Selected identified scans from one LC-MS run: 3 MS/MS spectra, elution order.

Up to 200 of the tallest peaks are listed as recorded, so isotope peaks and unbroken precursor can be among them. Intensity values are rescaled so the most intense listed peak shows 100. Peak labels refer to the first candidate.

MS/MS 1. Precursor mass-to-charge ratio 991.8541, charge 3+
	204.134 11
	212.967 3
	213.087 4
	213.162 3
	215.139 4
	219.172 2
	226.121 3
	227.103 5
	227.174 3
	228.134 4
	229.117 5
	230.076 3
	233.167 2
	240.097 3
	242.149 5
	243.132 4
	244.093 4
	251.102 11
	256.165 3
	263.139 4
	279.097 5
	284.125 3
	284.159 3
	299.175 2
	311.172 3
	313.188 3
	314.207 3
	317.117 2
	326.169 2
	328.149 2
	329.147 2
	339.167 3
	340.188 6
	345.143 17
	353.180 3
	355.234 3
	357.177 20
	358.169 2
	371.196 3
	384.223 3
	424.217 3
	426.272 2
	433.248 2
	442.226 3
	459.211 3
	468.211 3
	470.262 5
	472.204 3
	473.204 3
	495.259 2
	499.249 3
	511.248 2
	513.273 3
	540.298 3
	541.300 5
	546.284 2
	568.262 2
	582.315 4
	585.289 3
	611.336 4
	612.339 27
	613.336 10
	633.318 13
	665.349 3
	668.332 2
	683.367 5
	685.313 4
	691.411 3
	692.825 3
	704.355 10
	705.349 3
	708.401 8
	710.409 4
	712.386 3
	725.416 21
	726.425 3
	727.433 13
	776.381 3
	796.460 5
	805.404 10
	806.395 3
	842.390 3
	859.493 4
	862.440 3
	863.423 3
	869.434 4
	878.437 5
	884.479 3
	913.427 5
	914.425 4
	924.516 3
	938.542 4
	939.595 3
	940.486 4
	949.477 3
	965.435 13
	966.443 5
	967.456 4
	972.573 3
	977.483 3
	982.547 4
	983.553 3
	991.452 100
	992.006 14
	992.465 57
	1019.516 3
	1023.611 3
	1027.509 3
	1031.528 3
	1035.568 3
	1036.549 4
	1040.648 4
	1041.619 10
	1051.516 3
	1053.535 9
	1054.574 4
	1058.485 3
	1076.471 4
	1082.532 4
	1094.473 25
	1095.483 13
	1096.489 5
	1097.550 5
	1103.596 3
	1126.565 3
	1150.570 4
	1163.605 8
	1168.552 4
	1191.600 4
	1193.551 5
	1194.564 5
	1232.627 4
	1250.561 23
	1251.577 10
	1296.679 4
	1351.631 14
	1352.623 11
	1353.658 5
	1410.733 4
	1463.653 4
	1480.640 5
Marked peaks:
| m/z | ion |
|---|---|
| 204.134 | y2 |
| 546.284 | y5 |
| 633.318 | y6 |
| 704.355 | y7 |
| 805.404 | y8 |
| 965.435 | y9 |
| 1094.473 | y10 |
| 1193.551 | y11 |
| 1250.561 | y12 |
| 1351.631 | y13 |
| 1480.640 | y14 |
| 213.162 | b2 |
| 727.433 | b7 |
| 939.595 | b9 |
| 1040.648 | b10 |
| 1076.471 | y10-18 |
| 1463.653 | y14-17 |
| 611.336 | b6-17 |
| 710.409 | b7-17 |
| 1023.611 | b10-17 |
| 314.207 | int LVT |
| 328.149 | int TPE |
| 340.188 | int PEL |
| 426.272 | int NVLV |
| 582.315 | int PELLE |
| 612.339 | b6-17 iso1 |
| 966.443 | y9 iso1 |
| 1095.483 | y10 iso1 |
| 1096.489 | y10 iso2 |
| 1194.564 | y11 iso1 |
| 1352.623 | y13 iso1 |
ID: VLSTLNVLVTPELLETGVEC(cam)TASNDLGK via the M+1 peak (very likely)
Modifications: carbamidomethylation on C20 | Intensity explained: 29% | Bonds covered: 15 of 27

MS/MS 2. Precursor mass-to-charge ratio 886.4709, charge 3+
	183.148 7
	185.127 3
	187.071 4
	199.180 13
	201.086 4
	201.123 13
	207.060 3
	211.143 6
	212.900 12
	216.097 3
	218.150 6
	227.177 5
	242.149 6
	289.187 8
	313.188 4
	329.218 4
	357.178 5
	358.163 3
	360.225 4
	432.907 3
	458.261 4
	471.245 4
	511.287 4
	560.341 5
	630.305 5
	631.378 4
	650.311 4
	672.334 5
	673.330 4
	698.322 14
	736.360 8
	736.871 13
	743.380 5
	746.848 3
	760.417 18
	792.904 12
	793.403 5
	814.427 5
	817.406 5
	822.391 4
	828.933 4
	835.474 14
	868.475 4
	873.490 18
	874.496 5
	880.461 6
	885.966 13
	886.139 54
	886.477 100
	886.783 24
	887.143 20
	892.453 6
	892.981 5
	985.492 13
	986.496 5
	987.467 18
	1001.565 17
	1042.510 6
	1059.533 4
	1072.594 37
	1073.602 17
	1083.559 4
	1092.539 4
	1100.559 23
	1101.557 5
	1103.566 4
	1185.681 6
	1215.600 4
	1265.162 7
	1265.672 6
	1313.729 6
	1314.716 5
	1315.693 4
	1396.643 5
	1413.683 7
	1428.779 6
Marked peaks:
| m/z | ion |
|---|---|
| 218.150 | y2 |
| 289.187 | y3 |
| 360.225 | y4 |
| 560.341 | y6 |
| 631.378 | y7 |
| 760.417 | y8 |
| 873.490 | y9 |
| 1001.565 | y10 |
| 1072.594 | y11 |
| 1185.681 | y12 |
| 1313.729 | y13 |
| 1428.779 | y14 |
| 835.474 | y16^2+ |
| 892.981 | y17^2+ |
| 814.427 | y23^3+ |
| 329.218 | b3 |
| 458.261 | b4 |
| 630.305 | b6 |
| 743.380 | b7 |
| 987.467 | b9 |
| 1100.559 | b10 |
| 672.334 | b12^2+ |
| 736.360 | b13^2+ |
| 792.904 | b14^2+ |
| 892.453 | b16^2+ |
| 1092.539 | b20^2+ |
| 201.123 | y2-17 |
| 1083.559 | b20-18^2+ |
| 880.461 | p-17^3+ |
| 886.139 | p^3+ |
| 185.127 | int IA |
| 187.071 | int EG |
| 201.086 | int EA |
| 242.149 | int QI |
| 313.188 | int QIA |
| 357.178 | int DQI |
| 471.245 | int LEDL |
| 793.403 | b14^2+ iso1 |
| 874.496 | y9 iso1 |
| 886.477 | p^3+ iso1 |
| 1073.602 | y11 iso1 |
| 1101.557 | b10 iso1 |
ID: KSLEGDLEDLKDQIAQLEASLAAAK via the M+1 peak (very likely)
Modifications: none | Intensity explained: 67% | Bonds covered: 21 of 24

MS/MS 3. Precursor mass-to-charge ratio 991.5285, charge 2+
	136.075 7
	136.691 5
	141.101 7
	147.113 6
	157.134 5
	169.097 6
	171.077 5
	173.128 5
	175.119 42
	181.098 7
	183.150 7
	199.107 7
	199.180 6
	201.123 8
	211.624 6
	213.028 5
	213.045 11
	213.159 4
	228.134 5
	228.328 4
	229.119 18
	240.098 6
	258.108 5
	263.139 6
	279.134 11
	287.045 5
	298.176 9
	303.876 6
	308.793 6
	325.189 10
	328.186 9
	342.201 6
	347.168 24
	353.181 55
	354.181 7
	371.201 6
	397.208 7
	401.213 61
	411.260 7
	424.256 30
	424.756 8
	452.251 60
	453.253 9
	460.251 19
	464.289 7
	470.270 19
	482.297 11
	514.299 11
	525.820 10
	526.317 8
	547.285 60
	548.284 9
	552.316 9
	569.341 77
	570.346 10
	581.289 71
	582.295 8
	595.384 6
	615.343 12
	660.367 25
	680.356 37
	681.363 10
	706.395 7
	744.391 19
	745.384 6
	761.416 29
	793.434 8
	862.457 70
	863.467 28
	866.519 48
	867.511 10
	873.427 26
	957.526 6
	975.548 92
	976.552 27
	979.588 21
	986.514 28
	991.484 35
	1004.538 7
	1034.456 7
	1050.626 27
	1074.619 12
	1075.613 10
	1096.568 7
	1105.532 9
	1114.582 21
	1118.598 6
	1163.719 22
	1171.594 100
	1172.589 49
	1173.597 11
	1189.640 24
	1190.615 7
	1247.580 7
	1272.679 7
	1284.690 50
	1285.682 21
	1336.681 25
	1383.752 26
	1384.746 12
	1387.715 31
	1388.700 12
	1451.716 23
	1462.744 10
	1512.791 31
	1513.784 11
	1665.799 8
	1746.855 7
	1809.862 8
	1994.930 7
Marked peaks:
| m/z | ion |
|---|---|
| 175.119 | y1 |
| 401.213 | y3 |
| 514.299 | y4 |
| 615.343 | y5 |
| 744.391 | y6 |
| 873.427 | y7 |
| 986.514 | y8 |
| 1114.582 | y9 |
| 1171.594 | y10 |
| 1284.690 | y11 |
| 1383.752 | y12 |
| 1512.791 | y13 |
| 258.108 | b2 |
| 1096.568 | y9-18 |
| 240.098 | b2-18 |
| 353.181 | b3-18 |
| 452.251 | b4-18 |
| 581.289 | b5-18 |
| 680.356 | b6-18 |
| 793.434 | b7-18 |
| 1451.716 | b13-17 |
| 201.123 | int VE-28 |
| 213.159 | int LV |
| 229.119 | int VE |
| 328.186 | int VEV |
| 342.201 | int LVE |
| 354.181 | b3-18 iso1 |
| 453.253 | b4-18 iso1 |
| 582.295 | b5-18 iso1 |
| 681.363 | b6-18 iso1 |
| 1172.589 | y10 iso1 |
| 1173.597 | y10 iso2 |
| 1384.746 | y12 iso1 |
| 1513.784 | y13 iso1 |
ID: Q(deam)QLVEVIGQLEETLPER (very likely)
Modifications: deamidation on Q1 | Intensity explained: 43% | Bonds covered: 13 of 16

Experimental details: This one is from Homo sapiens. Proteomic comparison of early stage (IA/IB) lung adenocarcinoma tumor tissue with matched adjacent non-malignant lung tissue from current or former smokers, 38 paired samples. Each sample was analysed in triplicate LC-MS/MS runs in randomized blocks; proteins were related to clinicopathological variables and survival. Sample details: material: lung tissue; clinical group: lung adenocarcinoma tumor; method: nanoLC-MS/MS, Q Exactive Plus, data-dependent, label-free. Digestion of the proteins employed trypsin. For these spectra the fragmentation method was HCD.